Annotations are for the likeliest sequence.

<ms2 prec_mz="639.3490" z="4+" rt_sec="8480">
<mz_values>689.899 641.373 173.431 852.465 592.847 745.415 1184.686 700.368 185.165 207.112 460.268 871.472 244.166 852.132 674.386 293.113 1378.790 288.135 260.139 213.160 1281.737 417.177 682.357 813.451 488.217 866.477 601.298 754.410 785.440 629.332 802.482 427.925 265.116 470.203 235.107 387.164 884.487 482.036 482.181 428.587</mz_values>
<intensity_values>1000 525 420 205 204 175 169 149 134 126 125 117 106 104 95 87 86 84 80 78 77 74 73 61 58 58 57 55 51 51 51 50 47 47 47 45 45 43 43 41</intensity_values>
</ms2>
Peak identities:
244.166: y2 +PK
674.386: y6
802.482: y7 +K
1184.686: y10 +PWV
592.847: y10 2+
1281.737: y11 +P
641.373: y11 2+
1378.790: y12 +P
689.899: y12 2+
460.268: y12 3+
871.472: y15 2+ +AYE
213.160: b2 +IV
629.332: b5 +TWE
700.368: b6 +A
813.451: b7 +I
884.487: b8 +A
745.415: y13-H2O 2+
682.357: b6-H2O
866.477: b8-H2O
185.165: a2
852.132: parent 3+
207.112: internal AY-CO
235.107: internal AY
260.139: internal TW-CO
265.116: internal YE-CO
288.135: internal TW
293.113: internal YE
387.164: internal WEA
417.177: internal TWE
488.217: internal TWEA
852.465: parent 3+ isotope
Candidates, best first:
  IVTWEAIAYEPPPWVKPFVSPK (secure)
Mods: none | Chemical formula: C127H184N26O30 | Mass error: -0.1 ppm | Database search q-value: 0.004 | Measured neutral mass: 2553.367 Da | Order not shown by the fragments: I1-V2, T3-E5, Y9-E10, P13-V15, P17-S20, P21-K22

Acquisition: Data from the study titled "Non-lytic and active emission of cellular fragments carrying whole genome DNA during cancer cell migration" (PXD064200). The biological source of the sample is Mus musculus. Proteins were digested with trypsin. What were the spectra measured on? Orbitrap Fusion.